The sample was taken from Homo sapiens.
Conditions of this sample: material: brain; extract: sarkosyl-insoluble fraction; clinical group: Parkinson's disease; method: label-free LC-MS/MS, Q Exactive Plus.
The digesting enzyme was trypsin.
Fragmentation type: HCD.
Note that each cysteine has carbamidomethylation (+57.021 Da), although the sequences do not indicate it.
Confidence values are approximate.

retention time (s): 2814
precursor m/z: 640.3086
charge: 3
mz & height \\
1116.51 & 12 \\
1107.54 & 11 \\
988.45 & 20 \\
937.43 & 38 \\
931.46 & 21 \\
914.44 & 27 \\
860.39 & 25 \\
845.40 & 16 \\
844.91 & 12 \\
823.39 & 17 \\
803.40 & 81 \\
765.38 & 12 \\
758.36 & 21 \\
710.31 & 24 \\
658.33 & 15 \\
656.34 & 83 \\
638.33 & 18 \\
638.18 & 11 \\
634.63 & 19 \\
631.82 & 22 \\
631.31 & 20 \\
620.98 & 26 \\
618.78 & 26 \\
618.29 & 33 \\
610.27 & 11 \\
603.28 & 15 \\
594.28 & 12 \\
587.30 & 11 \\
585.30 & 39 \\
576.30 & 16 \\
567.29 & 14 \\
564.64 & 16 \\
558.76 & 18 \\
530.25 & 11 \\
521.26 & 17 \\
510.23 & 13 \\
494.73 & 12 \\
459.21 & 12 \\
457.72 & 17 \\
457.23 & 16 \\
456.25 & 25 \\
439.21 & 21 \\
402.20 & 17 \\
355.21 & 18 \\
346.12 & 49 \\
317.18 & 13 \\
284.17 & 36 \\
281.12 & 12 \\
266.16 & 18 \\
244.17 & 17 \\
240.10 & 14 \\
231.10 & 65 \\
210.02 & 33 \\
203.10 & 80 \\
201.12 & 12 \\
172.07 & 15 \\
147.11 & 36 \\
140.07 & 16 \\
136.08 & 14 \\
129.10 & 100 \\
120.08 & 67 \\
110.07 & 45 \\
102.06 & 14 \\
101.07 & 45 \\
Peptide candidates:
  TEDLKN[Deamidated]SAQQFAETAHK, probability 0.95
Formula: C81H127N23O31; Matched intensity: 67%; Bond coverage: 13 of 16; Organism: Homo sapiens; Neutral mass: 1917.904 Da
Annotated peaks:
y1-H2O	129.10
y6	656.34
y7	803.40
a2	203.10
imm F	120.08
b2	231.10
b3	346.12
imm Q	101.07
imm H	110.07
y5	585.30
y1	147.11
y2	284.17
y8-NH3	914.44
y4	456.25
b8	860.39
y8	931.46
b9	988.45
parent-NH3+++	634.63
y6-H2O	638.33
y3	355.21
b10++	558.76
y2-H2O	266.16
y8-NH3++	457.72
y9-H2O++	521.26
y7++	402.20
y8-H2O++	457.23
imm E	102.06
y5-H2O	567.29
b10	1116.51
y15++	844.91
b4	459.21
b9++	494.73
y9++	530.25
b5	587.30